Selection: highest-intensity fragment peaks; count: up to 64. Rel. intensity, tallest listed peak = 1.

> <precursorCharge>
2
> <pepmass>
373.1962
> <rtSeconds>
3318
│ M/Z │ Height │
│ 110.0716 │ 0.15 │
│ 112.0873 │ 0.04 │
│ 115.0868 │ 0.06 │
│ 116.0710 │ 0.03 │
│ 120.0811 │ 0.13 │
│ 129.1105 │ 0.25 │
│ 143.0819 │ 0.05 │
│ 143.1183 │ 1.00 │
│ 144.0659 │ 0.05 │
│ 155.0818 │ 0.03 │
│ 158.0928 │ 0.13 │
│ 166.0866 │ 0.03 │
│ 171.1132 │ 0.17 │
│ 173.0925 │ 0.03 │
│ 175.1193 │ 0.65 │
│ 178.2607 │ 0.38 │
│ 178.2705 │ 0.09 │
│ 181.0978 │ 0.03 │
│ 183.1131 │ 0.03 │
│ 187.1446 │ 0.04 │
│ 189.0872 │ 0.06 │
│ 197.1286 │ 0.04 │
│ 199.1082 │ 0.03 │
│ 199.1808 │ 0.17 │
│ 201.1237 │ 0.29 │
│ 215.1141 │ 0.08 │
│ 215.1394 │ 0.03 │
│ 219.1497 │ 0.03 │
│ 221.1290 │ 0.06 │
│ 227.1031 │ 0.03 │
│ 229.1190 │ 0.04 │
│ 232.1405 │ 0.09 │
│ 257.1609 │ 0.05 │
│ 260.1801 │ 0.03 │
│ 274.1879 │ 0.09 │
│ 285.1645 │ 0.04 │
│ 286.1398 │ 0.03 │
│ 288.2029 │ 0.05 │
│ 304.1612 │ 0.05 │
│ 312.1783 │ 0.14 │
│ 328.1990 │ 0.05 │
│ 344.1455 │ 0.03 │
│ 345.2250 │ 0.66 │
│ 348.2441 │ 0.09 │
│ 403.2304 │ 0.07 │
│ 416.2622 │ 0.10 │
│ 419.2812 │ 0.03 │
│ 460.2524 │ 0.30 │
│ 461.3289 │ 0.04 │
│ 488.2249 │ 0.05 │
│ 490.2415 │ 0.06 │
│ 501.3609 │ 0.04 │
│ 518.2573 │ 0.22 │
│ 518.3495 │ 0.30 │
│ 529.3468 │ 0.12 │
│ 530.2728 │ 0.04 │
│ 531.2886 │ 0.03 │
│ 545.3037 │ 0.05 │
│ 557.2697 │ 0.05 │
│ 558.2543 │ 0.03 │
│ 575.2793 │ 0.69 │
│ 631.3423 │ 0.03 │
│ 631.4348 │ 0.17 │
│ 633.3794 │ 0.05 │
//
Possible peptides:
#1 GLDDLGR | 0.98
PTMs: none | Mass error: +1.6 ppm | Bonds covered: 5 of 6 | Organism: Rhizobium etli | Observed mass: 744.378 Da
Identified fragments: y1 175.1193 | y2 232.1405 | y3 345.2250 | y4 460.2524 | y5 575.2793 | b2 171.1132 | b3 286.1398 | y1-NH3 158.0928 | y2-NH3 215.1141 | y3-NH3 328.1990 | y5-H2O 557.2697 | y5-NH3 558.2543 | a2 143.1183 | internal LD-CO 201.1237 | internal LD 229.1190 | internal LDD 344.1455 | imm. R-NH3 112.0873

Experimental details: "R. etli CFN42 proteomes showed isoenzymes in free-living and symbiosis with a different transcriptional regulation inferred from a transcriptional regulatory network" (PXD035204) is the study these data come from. Sample: Rhizobium etli CFN 42. Recorded for this sample: strain: CFN42; material: free-living cells; setting: free-living culture; time: 6 h growth; medium: minimal medium with ammonium chloride and succinate. Cleaved with trypsin. Acquisition details: instrument LTQ, fragmentation HCD.